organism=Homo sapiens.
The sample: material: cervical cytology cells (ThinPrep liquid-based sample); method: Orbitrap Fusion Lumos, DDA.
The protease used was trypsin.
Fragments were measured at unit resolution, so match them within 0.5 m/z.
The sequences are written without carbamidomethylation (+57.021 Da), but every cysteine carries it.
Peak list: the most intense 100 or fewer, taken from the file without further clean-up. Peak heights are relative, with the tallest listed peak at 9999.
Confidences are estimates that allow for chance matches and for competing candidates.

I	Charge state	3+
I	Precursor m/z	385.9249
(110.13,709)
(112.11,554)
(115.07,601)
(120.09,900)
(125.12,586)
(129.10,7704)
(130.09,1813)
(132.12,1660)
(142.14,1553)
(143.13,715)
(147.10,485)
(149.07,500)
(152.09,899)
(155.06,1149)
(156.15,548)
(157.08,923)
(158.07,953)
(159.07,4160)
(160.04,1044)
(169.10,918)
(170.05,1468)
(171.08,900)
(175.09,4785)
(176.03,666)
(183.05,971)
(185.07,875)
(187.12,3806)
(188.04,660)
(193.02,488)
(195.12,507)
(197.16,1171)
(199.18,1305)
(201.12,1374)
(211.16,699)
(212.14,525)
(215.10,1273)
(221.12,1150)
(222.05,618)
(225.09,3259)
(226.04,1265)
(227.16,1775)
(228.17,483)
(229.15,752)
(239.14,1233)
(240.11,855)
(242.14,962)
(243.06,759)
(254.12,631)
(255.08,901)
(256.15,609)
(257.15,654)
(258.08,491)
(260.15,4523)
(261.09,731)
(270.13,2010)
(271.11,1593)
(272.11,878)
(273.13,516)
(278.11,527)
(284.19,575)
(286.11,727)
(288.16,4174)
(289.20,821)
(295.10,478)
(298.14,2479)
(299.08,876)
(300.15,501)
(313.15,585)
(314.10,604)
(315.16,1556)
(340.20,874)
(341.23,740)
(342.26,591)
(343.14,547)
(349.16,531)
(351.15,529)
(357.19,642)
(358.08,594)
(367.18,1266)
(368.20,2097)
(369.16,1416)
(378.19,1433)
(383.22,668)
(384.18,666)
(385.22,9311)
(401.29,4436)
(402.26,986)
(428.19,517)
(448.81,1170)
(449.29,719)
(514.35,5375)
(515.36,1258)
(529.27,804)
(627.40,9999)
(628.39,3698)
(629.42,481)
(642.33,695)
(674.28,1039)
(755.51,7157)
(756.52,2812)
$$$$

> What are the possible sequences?
1. LTWKLLLLR (99%)

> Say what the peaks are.
157.08 y1-H2O; 158.07 y1-NH3; 159.07 imm(W); 175.09 y1; 187.12 a2; 197.16 b2-H2O; 201.12 y3++ or b3++; 215.10 b2; 270.13 y2-H2O; 288.16 y2; 378.19 b6++ or y6++; 401.29 y3; 402.26 y3 isotope; 514.35 y4; 515.36 y4 isotope; 529.27 b4; 627.40 y5; 628.39 y5 isotope; 642.33 b5; 755.51 y6; 756.52 y6 isotope